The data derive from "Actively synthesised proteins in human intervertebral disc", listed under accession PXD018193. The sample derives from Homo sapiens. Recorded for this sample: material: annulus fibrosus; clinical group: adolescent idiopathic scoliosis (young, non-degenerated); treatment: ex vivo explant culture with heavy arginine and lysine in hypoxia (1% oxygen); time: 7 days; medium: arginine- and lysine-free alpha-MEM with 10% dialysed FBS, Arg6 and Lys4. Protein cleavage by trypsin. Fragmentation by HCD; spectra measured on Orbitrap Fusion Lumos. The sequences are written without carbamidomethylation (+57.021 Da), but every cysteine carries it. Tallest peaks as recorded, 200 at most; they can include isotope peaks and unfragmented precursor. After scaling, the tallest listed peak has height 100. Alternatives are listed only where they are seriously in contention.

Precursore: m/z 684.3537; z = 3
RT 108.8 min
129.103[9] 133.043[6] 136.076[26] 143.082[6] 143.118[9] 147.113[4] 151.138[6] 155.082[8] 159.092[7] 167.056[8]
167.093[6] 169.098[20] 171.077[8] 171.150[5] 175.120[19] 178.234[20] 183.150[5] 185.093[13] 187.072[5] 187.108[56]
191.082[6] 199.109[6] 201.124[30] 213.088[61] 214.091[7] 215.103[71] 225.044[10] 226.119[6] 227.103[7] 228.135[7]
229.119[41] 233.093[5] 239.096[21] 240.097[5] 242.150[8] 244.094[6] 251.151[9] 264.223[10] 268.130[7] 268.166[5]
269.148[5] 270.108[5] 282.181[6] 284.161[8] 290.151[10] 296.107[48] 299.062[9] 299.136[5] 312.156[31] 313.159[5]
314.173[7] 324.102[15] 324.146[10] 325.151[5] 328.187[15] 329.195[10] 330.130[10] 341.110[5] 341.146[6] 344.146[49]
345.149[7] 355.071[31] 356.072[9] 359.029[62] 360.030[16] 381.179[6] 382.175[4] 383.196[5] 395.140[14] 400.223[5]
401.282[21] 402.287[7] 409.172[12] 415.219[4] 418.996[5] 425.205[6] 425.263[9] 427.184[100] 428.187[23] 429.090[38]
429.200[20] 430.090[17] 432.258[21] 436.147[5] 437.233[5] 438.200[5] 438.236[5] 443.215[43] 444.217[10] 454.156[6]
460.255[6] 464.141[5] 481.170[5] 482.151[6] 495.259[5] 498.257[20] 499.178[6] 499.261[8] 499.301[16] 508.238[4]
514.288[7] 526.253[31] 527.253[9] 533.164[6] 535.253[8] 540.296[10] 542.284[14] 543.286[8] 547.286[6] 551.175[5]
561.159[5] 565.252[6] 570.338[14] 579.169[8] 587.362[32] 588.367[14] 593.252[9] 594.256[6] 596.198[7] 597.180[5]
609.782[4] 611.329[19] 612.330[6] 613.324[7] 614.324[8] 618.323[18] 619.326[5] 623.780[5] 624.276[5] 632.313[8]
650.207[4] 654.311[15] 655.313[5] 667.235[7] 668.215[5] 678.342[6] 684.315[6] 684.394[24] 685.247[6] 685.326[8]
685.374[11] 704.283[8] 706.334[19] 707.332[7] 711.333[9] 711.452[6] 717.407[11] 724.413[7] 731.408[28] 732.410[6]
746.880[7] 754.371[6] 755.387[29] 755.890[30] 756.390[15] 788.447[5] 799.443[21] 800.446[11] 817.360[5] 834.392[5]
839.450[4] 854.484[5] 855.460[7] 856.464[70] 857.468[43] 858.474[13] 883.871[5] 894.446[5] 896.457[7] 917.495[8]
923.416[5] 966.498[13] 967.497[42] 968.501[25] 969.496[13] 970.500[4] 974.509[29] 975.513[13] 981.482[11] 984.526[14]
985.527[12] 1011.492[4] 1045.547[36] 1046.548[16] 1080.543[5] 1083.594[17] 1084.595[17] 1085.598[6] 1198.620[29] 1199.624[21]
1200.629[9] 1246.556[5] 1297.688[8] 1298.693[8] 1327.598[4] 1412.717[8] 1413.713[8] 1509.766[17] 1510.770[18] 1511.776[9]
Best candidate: VDIDVPDVDVQGPDWHLK[Label:2H(4)] (very high, 99%)
Mods: a SILAC label on K18
Theoretical neutral mass: 2050.0309 Da
Share of listed intensity explained: 45%
Source protein: Neuroblast differentiation-associated protein AHNAK (AHNAK, Q09666)
Taxon: Homo sapiens
Neutral mass: 2050.039 Da
Residues the ladder does not order: V1-D2, P13-D14
Fragment assignments:
151.138: y1
159.092: immonium W
187.108: a2
215.103: b2
264.223: y2
270.108: internal GPD
312.156: internal DVP
313.159: internal DVP isotope
314.173: internal VDV
328.187: b3
330.130: internal DVD
344.146: internal DID
345.149: internal DID isotope
400.223: y6(2+)
401.282: y3
402.287: y3 isotope
415.219: a4
425.205: b4-H2O
427.184: internal DVPD
428.187: internal DVPD isotope
429.200: internal DVDV
437.233: internal WHL
443.215: b4
444.217: b4 isotope
514.288: a5
526.253: internal PDVDV
527.253: internal PDVDV isotope
542.284: b5
543.286: b5 isotope
570.338: y4-NH3
587.362: y4
588.367: y4 isotope
654.311: internal PDVDVQ
655.313: internal PDVDVQ isotope
746.880: y13-NH3(2+)
754.371: b7
755.387: y13(2+)
755.890: y13(2+) isotope
756.390: y13(2+) 2nd isotope
799.443: y6
800.446: y6 isotope
856.464: y7
857.468: y7 isotope
858.474: y7 2nd isotope
967.497: y8-NH3
968.501: y8-NH3 isotope
969.496: y8-NH3 2nd isotope
970.500: y8-NH3 3rd isotope
984.526: y8
985.527: y8 isotope
1083.594: y9
1084.595: y9 isotope
1085.598: y9 2nd isotope
1198.620: y10
1199.624: y10 isotope
1200.629: y10 2nd isotope
1297.688: y11
1298.693: y11 isotope
1412.717: y12
1413.713: y12 isotope
1509.766: y13
1510.770: y13 isotope
1511.776: y13 2nd isotope